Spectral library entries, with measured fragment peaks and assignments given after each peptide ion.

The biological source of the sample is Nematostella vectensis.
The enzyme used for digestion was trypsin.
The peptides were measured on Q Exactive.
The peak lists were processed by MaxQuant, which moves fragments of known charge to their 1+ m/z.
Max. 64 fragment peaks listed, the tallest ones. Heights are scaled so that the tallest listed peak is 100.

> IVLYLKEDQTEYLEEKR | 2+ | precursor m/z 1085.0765
175.119 5 y(1)
185.165 4 a(2)
213.160 10 b(2)
242.186 1 LK internal
249.159 2 LY-CO internal
277.155 4 LY internal
303.214 5 y(2)
326.244 11 b(3)
376.223 3 VLY internal
390.239 3 LYL internal
432.256 3 y(3)
461.312 4 a(4)
489.307 8 b(4)
561.298 2 y(4)
574.395 1 a(5)
602.391 2 b(5)
674.382 2 y(5)
837.445 4 y(6)
840.926 3 y(13)²⁺
841.408 2
859.528 3 b(7)
966.489 2 y(7)
974.552 3 b(8)
1067.539 4 y(8)
1177.577 2 y(9)-H2O
1195.596 8 y(9)
1310.622 10 y(10)
1421.656 1 y(11)-H2O
1422.649 1 y(11)-NH3
1439.663 19 y(11)
1567.758 24 y(12)
1680.843 7 y(13)
1682.830 1
1843.906 13 y(14)
1956.986 11 y(15)
1995.031 1 b(16)
2056.049 2 y(16)
2152.125 8
2169.141 100 prec
Chance of being right: 99%

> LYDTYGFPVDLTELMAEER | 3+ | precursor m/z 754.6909
157.097 9
157.134 6
169.134 11
175.119 12 y(1)
185.092 13
185.129 8
196.060 6
197.129 10
201.123 7
205.098 8
213.087 15
217.135 6
249.159 15 a(2)
256.166 13
262.119 8
277.155 7 b(2)
304.162 25 y(2)
312.155 29 PVD internal
318.178 10
342.144 6
382.195 17
392.182 6 b(3)
410.191 15
417.176 15
425.242 6 PVDL internal
431.261 8
433.204 8 y(3)
454.229 8
472.241 18
481.262 13
482.266 14
504.240 33 y(4)
508.273 8
509.259 11
510.261 13
516.244 8
585.323 11
591.336 17
595.348 12
623.347 9
627.384 10
635.280 45 y(5)
656.357 8
684.404 30
713.380 6
748.364 37 y(6)
758.354 6
814.367 5
842.375 8 b(7)-H2O
854.508 20
860.377 17 b(7)
877.408 28 y(7)
925.546 16
978.451 32 y(8)
1023.500 29
1206.569 20 y(10)
1236.677 6
1401.675 31
1516.692 9
1645.732 35
1744.795 72
1843.869 18
1900.892 100
2047.952 48
Chance of being right: 99%